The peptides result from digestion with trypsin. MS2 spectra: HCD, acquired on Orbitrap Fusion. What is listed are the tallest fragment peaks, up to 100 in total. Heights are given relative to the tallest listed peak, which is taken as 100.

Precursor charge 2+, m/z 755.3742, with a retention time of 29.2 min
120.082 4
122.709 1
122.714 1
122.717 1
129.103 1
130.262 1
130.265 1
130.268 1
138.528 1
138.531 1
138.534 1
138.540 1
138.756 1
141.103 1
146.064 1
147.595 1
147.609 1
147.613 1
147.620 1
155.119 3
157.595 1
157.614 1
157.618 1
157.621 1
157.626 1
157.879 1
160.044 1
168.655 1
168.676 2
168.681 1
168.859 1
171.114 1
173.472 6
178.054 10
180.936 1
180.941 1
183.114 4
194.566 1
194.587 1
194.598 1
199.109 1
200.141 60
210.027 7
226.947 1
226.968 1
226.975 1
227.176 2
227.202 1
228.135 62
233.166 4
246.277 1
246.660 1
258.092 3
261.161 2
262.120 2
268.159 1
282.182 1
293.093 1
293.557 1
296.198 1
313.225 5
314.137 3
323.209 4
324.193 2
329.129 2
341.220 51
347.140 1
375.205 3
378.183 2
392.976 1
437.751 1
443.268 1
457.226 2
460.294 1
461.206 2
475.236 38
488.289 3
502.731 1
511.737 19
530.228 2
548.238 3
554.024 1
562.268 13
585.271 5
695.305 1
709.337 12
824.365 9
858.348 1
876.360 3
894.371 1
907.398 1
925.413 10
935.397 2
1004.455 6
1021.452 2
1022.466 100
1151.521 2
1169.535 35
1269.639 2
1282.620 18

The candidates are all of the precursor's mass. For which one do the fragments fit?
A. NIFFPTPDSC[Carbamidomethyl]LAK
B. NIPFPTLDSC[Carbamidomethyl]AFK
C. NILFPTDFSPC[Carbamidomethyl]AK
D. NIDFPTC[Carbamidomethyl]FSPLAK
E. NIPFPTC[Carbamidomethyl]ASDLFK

C, NILFPTDFSPC[Carbamidomethyl]AK.

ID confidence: very strong
Labelled peaks: 378.183 = y3+, 475.236 = y4+, 562.268 = y5+, 709.337 = y6+, 824.365 = y7+, 925.413 = y8+, 1022.466 = y9+, 511.737 = y9++, 1169.535 = y10+, 585.271 = y10++, 1282.620 = y11+, 228.135 = b2+, 341.220 = b3+, 488.289 = b4+, 129.103 = y1-H2O+, 457.226 = y4-H2O+, 907.398 = y8-H2O+, 1004.455 = y9-H2O+, 502.731 = y9-H2O++, 1151.521 = y10-H2O+, 323.209 = b3-H2O+, 324.193 = b3-NH3+, 200.141 = a2+, 313.225 = a3+, 460.294 = a4+, 171.114 = int(PT-CO), 199.109 = int(PT), 227.176 = int(IL), 233.166 = int(LF-CO), 258.092 = int(PC[Carbamidomethyl]), 261.161 = int(LF), 314.137 = int(PTD), 329.129 = int(PC[Carbamidomethyl]A), 461.206 = int(FPTD), 548.238 = int(PTDFS), 120.082 = F immonium